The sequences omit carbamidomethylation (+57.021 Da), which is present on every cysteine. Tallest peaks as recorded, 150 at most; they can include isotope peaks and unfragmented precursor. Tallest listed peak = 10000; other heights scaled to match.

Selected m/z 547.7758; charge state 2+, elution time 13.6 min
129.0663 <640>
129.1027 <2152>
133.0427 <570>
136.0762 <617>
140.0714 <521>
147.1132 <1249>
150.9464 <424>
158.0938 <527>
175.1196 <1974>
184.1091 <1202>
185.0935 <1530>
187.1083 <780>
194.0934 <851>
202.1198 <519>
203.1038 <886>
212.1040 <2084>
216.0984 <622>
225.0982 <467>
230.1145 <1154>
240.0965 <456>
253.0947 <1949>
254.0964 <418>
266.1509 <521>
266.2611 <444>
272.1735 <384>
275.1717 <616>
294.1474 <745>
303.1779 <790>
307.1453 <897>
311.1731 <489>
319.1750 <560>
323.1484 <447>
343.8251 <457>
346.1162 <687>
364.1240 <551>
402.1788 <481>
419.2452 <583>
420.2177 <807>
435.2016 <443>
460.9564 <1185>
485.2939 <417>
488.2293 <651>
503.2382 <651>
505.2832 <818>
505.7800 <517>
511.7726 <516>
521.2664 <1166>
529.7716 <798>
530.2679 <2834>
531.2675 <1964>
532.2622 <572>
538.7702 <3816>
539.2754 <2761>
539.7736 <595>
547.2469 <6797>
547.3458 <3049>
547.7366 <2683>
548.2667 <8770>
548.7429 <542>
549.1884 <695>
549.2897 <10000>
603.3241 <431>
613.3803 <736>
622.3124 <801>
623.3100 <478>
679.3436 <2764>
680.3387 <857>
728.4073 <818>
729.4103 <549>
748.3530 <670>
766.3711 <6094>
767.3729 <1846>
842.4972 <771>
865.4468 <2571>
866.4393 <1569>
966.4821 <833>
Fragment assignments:
  158.0938 y1-NH3
  175.1196 y1
  185.0935 TT-H2O internal
  187.1083 VS internal
  202.1198 a2
  203.1038 TT internal
  212.1040 b2-H2O
  230.1145 b2
  311.1731 b3-H2O
  319.1750 y3
  420.2177 y4
  521.2664 y5
  538.7702 p-H2O++
  539.2754 p-H2O++ isotope
  539.7736 p-H2O++ 2nd isotope
  622.3124 y6
  623.3100 y6 isotope
  679.3436 y7
  748.3530 y8-H2O
  766.3711 y8
  767.3729 y8 isotope
  865.4468 y9
  966.4821 y10
What it could be:
1. QTVSGTTTGSR [very high]
Precursor error: +0.6 ppm | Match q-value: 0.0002 | Protein match: Complement component C7 (c7a, A0A8C4FDD5) | Protein positions: 274-284 | Neutral mass: 1093.537 Da | Order taken from the database: G9-S10

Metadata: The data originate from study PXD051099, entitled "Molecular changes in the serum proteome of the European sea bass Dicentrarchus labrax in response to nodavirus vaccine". Organism of origin: Dicentrarchus labrax. Experimental condition: material: blood serum. The digest was prepared with trypsin. Mass spectrometer: Orbitrap Exploris 480.